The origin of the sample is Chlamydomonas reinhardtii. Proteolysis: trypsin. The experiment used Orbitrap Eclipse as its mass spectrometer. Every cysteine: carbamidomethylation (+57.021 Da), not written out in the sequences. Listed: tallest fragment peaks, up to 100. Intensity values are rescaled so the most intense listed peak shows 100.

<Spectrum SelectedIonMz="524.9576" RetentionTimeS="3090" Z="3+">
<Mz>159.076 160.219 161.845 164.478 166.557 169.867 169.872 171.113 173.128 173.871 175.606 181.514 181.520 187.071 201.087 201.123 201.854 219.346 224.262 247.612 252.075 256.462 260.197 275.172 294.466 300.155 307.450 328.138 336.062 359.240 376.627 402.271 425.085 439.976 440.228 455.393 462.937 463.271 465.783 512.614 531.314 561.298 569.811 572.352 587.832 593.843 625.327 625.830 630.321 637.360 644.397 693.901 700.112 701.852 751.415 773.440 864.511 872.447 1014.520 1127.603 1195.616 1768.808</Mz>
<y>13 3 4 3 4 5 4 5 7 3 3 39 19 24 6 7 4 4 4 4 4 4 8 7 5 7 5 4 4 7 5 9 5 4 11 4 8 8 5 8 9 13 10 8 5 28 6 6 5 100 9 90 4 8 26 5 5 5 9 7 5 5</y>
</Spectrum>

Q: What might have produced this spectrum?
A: ADLSGRVTELEAALK (prob. 99%)

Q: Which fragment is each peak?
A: 159.076: a2, 173.128: internal-LS-CO, 187.071: b2, 201.087: internal-EA, 201.123: internal-LS, 260.197: y2, 300.155: b3, 402.271: y4, 462.937: y13^3, 463.271: y13^3+i, 531.314: y5, 593.843: y11^2, 637.360: y12^2, 644.397: y6, 693.901: y13^2, 751.415: y14^2, 773.440: y7